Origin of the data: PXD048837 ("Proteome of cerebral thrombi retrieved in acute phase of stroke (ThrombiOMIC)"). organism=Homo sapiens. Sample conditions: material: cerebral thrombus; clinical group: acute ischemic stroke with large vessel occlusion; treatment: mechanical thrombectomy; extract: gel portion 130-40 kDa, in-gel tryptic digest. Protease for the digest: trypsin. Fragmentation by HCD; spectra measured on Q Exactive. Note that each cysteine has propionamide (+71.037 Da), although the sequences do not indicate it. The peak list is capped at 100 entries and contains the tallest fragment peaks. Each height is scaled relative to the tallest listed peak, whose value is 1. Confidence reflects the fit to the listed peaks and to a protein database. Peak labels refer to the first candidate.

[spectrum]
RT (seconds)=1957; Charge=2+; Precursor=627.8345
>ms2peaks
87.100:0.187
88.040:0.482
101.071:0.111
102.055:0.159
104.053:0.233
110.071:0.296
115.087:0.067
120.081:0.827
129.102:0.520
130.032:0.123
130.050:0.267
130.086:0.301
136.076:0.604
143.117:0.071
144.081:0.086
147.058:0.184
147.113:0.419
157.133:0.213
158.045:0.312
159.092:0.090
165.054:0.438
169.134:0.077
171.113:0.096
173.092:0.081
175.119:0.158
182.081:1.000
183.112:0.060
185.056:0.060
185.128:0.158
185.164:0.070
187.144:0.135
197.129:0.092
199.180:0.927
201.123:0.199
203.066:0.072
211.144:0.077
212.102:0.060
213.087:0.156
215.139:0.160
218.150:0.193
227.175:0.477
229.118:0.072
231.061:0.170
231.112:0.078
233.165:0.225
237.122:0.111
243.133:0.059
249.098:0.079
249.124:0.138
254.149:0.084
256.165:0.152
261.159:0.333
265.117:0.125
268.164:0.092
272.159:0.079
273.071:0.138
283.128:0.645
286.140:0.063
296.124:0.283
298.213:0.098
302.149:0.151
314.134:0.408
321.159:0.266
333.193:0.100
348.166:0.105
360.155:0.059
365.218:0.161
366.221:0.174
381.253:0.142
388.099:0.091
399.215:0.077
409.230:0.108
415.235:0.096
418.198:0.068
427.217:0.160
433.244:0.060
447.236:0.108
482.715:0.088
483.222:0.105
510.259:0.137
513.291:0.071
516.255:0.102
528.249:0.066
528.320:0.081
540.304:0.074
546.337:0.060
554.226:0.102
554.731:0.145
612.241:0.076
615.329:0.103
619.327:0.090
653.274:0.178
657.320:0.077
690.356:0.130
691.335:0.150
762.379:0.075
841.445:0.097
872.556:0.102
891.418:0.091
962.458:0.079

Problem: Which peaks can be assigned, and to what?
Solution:
m/z 182.081: y1 +Y
m/z 283.128: y2 +T
m/z 227.175: b2 +LI
m/z 298.213: b3 +A
m/z 265.117: y2-H2O
m/z 691.335: y6-H2O
m/z 381.253: b4-H2O
m/z 528.320: b5-H2O
m/z 841.445: b8-H2O
m/z 199.180: a2
m/z 619.327: prec-NH3(2+)
m/z 296.124: internal PDT-H2O
m/z 314.134: internal PDT
m/z 360.155: internal FPD
m/z 427.217: internal PDTL
m/z 433.244: internal IATF
m/z 88.040: immonium D
m/z 120.081: immonium F
m/z 136.076: immonium Y

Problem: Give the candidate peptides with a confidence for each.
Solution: LIATFPDTLTY
Confidence in the match: almost certain

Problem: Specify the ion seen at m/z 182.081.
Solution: The peak at m/z 182.081 is the ion y1, which here means the last residue (Y), charge 1+.

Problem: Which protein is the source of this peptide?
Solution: Integrin alpha-6 (ITGA6, P23229), residues 739 to 749.

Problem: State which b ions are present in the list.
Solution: b2 and b3.

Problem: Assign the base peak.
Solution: Assignment for m/z 182.081: y1, i.e. the last residue (Y), charge 1+.